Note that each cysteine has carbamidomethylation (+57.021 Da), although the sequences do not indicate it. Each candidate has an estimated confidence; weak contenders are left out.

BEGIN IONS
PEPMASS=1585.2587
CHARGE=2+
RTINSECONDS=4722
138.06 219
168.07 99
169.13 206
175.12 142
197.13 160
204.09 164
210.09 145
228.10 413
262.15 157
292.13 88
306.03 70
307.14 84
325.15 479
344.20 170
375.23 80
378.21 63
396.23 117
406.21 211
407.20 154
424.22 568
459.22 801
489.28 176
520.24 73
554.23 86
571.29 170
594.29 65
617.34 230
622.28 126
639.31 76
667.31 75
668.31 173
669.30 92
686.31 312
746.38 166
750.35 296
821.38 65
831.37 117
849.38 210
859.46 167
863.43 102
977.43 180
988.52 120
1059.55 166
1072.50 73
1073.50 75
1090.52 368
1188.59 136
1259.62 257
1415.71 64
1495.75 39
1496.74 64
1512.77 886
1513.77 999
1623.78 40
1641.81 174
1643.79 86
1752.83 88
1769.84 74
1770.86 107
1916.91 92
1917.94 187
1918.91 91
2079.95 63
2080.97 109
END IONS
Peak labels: 1513.77 (y14 isotope), 1512.77 (y14), 459.22 (PVFD internal), 424.22 (b4), 325.15 (b3), 228.10 (b2), 1090.52 (b9), 686.31 (b6), 750.35 (PVFDYQ internal), 1259.62 (y11), 617.34 (y5), 406.21 (b4-H2O), 849.38 (b7), 169.13 (PV-CO internal), 977.43 (b8), 489.28 (y4), 1641.81 (y15), 668.31 (b6-H2O), 344.20 (PVF internal), 571.29 (b5), 859.46 (y7), 746.38 (y6), 1059.55 (y9), 197.13 (PV internal), 262.15 (y2), 210.09 (b2-H2O), 175.12 (y1), 1188.59 (y10), 622.28 (PVFDY internal), 831.37 (b7-H2O), 396.23 (a4), 1752.83 (y16-NH3), 292.13 (YQ internal), 307.14 (b3-H2O), 375.23 (y3), 1073.50 (b9-NH3), 520.24 (DYQL internal), 1072.50 (b9-H2O), 1415.71 (y13), 1496.74 (y14-NH3 isotope), 1495.75 (y14-NH3)
Sequence: [Acetyl]-ANPVFDYQLYFQEPGVAEAELEQNLSR
Probability: 90%
Next best: nothing close
Modified residues: acetylation on the N-terminus
Molecular formula: C143H209N35O47
Theoretical neutral mass: 3168.5040 Da
Error: -0.4 ppm
Share of listed intensity explained: 81%
Bond coverage: 21 of 26
Protein: Bifunctional epoxide hydrolase 2 (EPHX2, P34913)
Residues: 377-403
Taxon: Homo sapiens
Observed mass: 3168.503 Da

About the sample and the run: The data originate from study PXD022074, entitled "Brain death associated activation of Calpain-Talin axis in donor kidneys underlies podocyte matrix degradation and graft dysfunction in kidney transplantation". The sample was sourced from Homo sapiens. Sample details: run type: fraction series; material: kidney cortex biopsy, pooled; fraction: gel slice 12. The digest was prepared with trypsin. Run on Q Exactive HF.